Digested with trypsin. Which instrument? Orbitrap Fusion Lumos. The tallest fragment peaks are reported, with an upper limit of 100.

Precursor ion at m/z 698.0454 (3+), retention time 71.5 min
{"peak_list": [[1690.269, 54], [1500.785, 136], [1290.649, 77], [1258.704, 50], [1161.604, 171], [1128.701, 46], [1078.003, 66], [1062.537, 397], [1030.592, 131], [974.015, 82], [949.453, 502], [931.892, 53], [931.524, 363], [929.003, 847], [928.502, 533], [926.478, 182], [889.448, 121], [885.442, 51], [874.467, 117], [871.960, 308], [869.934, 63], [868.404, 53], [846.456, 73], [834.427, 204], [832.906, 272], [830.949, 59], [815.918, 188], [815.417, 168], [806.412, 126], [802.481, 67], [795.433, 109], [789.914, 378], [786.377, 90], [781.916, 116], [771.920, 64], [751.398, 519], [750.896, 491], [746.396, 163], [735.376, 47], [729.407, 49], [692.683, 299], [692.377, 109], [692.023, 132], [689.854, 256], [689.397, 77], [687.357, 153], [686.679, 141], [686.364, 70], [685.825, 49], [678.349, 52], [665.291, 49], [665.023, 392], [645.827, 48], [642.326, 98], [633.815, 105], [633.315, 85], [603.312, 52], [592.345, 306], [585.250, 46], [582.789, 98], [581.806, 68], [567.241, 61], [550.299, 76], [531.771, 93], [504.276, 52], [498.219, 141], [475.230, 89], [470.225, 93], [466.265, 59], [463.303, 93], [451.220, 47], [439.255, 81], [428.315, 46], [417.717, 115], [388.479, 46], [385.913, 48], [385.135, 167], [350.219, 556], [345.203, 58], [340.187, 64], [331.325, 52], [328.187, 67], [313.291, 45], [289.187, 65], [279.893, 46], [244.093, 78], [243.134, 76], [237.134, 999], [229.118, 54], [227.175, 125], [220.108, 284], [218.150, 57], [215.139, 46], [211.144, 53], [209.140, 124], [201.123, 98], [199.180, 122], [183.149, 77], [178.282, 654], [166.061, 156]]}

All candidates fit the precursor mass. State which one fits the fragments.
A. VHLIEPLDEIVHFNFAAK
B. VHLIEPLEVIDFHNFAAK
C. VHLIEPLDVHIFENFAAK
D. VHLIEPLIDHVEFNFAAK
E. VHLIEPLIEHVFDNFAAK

The answer is B, VHLIEPLEVIDFHNFAAK. b and y ions matched to peaks: 21 for A, 30 for B, 18 for C, 21 for D and 18 for E.

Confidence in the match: confident, 99%
Fragment matches: b2+ at 237.134, y16++ M+1 at 929.003, b3+ at 350.219, y16++ at 928.502, y13++ M+1 at 751.398, y8+ at 949.453, y13++ at 750.896, y9+ at 1062.537, y17+++ at 665.023, b8+ at 931.524, y15++ at 871.960, b5+ at 592.345, y7+ at 834.427, y14++ M+1 at 815.918, y10+ at 1161.604, y14++ at 815.417, y6+ at 687.357, y13+ at 1500.785, b9+ at 1030.592, y14-H2O++ at 806.412, internal LI at 227.175, a2+ at 209.140, internal LI-CO at 199.180, y7++ at 417.717, parent-NH3+++ at 692.377, y2-NH3+ at 201.123, y9++ at 531.771, b4+ at 463.303, y8++ at 475.230, internal PLEV at 439.255, y11+ at 1290.649, internal PL-CO at 183.149, b6+ at 689.397, internal IE at 243.134, y5+ at 550.299, internal VID at 328.187, b7+ at 802.481, y3+ at 289.187, b13++ at 771.920, internal IEP at 340.187, b8++ at 466.265, b6++ at 345.203, y2+ at 218.150, internal EV at 229.118, internal PL at 211.144, b11+ at 1258.704, y11++ at 645.827, internal IE-CO at 215.139